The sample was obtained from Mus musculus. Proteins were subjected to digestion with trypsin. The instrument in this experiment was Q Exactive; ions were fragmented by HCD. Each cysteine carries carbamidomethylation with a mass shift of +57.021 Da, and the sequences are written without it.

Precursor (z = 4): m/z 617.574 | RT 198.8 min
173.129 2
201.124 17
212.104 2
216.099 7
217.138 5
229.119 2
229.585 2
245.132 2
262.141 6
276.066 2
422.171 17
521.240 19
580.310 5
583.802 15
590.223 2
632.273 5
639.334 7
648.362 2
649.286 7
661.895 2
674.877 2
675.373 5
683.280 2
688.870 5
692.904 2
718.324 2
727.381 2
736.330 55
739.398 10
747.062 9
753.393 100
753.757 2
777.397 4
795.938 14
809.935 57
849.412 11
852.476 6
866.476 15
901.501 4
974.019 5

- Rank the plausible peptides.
    DIFSIRYRDPLEIISQVCDK - 99%

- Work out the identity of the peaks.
  262.141 y2; 422.171 y3; 521.240 y4; 736.330 y6; 849.412 y7; 747.062 y18^3+; 229.119 b2; 583.802 b9^2+; 688.870 b11^2+; 753.393 b12^2+; 809.935 b13^2+; 866.476 b14^2+; 974.019 b16^2+; 632.273 y5-NH3; 718.324 y6-H2O; 201.124 a2; 216.099 int(SQ); 276.066 int(CD)